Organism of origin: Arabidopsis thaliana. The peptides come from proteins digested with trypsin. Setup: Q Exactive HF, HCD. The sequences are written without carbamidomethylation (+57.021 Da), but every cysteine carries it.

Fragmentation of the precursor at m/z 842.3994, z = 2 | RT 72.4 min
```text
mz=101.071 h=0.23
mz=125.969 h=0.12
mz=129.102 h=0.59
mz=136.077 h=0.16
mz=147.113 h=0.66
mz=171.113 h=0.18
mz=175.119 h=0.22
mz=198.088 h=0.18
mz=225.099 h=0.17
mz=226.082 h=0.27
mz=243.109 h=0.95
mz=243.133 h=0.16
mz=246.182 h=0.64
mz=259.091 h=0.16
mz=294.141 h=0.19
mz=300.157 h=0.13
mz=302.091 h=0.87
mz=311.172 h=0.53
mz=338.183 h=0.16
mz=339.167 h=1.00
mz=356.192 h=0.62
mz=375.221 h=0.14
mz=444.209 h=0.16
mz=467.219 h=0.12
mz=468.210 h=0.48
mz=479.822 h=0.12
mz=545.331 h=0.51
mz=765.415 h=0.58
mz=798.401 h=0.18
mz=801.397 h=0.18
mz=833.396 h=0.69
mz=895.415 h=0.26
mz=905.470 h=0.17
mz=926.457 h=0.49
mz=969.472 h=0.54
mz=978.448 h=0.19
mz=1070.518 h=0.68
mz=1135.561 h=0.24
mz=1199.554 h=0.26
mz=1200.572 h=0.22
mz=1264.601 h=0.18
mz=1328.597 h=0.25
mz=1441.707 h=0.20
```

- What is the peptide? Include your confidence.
  QNLEETGM(ox)GYGLEVK
Conf.: almost certain, 99%

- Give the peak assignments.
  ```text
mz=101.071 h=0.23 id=a1
mz=125.969 h=0.12 id=unknown
mz=129.102 h=0.59 id=y1-H2O
mz=136.077 h=0.16 id=immonium Y
mz=147.113 h=0.66 id=y1
mz=171.113 h=0.18 id=int(GL)
mz=175.119 h=0.22 id=unknown
mz=198.088 h=0.18 id=unknown
mz=225.099 h=0.17 id=b2-H2O
mz=226.082 h=0.27 id=b2-NH3
mz=243.109 h=0.95 id=b2
mz=243.133 h=0.16 id=int(LE)
mz=246.182 h=0.64 id=y2
mz=259.091 h=0.16 id=int(EE)
mz=294.141 h=0.19 id=unknown
mz=300.157 h=0.13 id=int(GLE)
mz=302.091 h=0.87 id=unknown
mz=311.172 h=0.53 id=unknown
mz=338.183 h=0.16 id=b3-H2O
mz=339.167 h=1.00 id=b3-NH3
mz=356.192 h=0.62 id=b3
mz=375.221 h=0.14 id=y3
mz=444.209 h=0.16 id=unknown
mz=467.219 h=0.12 id=unknown
mz=468.210 h=0.48 id=b4-NH3
mz=479.822 h=0.12 id=unknown
mz=545.331 h=0.51 id=y5
mz=765.415 h=0.58 id=y7
mz=798.401 h=0.18 id=unknown
mz=801.397 h=0.18 id=unknown
mz=833.396 h=0.69 id=precursor-H2O++
mz=895.415 h=0.26 id=y8-NH3
mz=905.470 h=0.17 id=y9-CH4SO
mz=926.457 h=0.49 id=unknown
mz=969.472 h=0.54 id=y9
mz=978.448 h=0.19 id=unknown
mz=1070.518 h=0.68 id=y10
mz=1135.561 h=0.24 id=y11-CH4SO
mz=1199.554 h=0.26 id=y11
mz=1200.572 h=0.22 id=unknown
mz=1264.601 h=0.18 id=y12-CH4SO
mz=1328.597 h=0.25 id=y12
mz=1441.707 h=0.20 id=unknown
```

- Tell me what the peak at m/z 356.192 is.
  Peak m/z 356.192 -> b3: the first 3 residues (QNL), charge 1+.